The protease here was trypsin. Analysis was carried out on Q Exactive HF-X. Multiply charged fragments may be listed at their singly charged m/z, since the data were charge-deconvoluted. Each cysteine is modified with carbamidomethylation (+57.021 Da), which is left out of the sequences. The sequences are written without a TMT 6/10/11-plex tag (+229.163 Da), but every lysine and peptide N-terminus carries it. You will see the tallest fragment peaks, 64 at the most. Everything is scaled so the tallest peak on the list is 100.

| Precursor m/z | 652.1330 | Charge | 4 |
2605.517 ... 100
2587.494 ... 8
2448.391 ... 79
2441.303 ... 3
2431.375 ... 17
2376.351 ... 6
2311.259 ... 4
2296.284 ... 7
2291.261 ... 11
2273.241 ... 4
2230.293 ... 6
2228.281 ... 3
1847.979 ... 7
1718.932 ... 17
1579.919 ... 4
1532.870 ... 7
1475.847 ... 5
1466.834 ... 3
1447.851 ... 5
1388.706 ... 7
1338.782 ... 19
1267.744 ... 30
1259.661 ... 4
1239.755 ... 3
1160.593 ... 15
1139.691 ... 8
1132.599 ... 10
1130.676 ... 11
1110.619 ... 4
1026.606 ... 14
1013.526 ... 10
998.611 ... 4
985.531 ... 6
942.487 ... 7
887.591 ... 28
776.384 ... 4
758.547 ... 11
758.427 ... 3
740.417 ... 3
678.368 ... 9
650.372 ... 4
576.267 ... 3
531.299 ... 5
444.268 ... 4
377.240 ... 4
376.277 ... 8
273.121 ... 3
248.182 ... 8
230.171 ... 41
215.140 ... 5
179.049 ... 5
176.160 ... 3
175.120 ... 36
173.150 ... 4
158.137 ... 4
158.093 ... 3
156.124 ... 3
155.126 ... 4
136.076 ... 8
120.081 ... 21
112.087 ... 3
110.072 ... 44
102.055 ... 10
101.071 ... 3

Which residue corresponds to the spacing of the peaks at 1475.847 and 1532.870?
The distance between the peaks is 57.023, which fits the residue mass of glycine (G), 57.021.

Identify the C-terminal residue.
Arginine, symbol R.

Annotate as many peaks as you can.
  175.120 y1 +R
  758.547 y4 +LLK
  887.591 y5 +E
  1130.676 y8 +GAD
  1466.834 y11 +QAH
  1579.919 y12 +L
  377.240 b1 +F
  1026.606 b4 +YKE
  1139.691 b5 +L
  1267.744 b6 +Q
  1338.782 b7 +A
  1475.847 b8 +H
  1532.870 b9 +G
  1718.932 b11 +AD
  1847.979 b12 +E
  158.093 y1-NH3
  758.427 b9-NH3++
  998.611 a4
  1239.755 a6
  1447.851 a8
  2605.517 prec
  650.372 int(YKE)
  101.071 Q immonium
  102.055 E immonium
  110.072 H immonium
  112.087 R-NH3 immonium
  120.081 F immonium
  136.076 Y immonium
  230.171 intact tag

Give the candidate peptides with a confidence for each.
* FYKELQAHGADELLKR (0.99)

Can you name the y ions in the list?
y1, y4, y5, y8, y11 and y12.

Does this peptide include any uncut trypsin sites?
Missed after K3 and K15; count 2.